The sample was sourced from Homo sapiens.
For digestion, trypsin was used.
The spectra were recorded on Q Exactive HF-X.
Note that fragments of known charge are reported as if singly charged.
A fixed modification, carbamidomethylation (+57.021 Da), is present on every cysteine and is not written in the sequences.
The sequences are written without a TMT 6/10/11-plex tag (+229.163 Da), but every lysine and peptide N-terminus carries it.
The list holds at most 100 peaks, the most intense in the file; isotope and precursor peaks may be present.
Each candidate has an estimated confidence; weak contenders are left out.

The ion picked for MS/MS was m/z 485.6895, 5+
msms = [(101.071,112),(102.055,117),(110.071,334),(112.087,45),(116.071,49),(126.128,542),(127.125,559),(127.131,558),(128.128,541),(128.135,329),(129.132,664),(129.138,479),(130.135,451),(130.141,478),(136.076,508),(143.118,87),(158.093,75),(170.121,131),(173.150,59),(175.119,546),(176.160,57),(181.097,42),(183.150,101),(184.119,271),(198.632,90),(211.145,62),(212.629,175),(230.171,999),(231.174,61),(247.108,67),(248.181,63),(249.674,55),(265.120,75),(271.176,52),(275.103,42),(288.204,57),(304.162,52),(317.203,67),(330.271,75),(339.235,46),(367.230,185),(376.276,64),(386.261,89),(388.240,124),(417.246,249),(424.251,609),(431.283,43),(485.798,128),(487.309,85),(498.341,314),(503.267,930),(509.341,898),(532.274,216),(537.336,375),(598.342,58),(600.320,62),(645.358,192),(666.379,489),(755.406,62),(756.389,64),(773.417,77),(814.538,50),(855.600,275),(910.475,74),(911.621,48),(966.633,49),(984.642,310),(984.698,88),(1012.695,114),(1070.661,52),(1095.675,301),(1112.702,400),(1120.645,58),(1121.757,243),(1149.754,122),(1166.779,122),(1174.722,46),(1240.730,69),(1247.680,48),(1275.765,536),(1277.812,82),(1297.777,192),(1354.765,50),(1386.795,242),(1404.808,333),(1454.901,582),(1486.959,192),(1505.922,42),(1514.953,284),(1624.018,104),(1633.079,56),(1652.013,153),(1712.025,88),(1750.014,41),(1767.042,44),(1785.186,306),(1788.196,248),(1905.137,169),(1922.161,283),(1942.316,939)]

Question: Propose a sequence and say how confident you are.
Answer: SADPLKSKHQLDLER
Chance of being right: 99%
Other candidates: none

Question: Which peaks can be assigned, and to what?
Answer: 230.171: intact tag; 503.267: b3; 129.132: tag reporter; 127.125: tag reporter; 127.131: tag reporter; 175.119: y1; 126.128: tag reporter; 128.128: tag reporter; 129.138: tag reporter; 130.141: tag reporter; 130.135: tag reporter; 110.071: Imm-H; 128.135: tag reporter; 1514.953: b8; 1922.161: y12; 417.246: y3; 532.274: y4; 1486.959: a8; 645.358: y5; 1905.137: y12-17; 1652.013: b9; 388.240: b2; 1149.754: int(PLKSKH); 102.055: Imm-E; 1012.695: int(PLKSK); 101.071: Imm-Q; 1624.018: a9; 1712.025: y10; 773.417: y6; 158.093: y1-17; 910.475: y7; 317.203: b1; 756.389: y6-17; 755.406: y6-18; 600.320: b4; 231.174: intact tag M+1; 304.162: y2; 1070.661: b6; 1354.765: y9; 112.087: Imm-R-17

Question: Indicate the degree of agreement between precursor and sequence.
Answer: The theoretical m/z is 485.6894, which gives an error of +0.3 ppm.

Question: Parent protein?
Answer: Calpain-7 (CAPN7, Q9Y6W3), residues 75 to 89.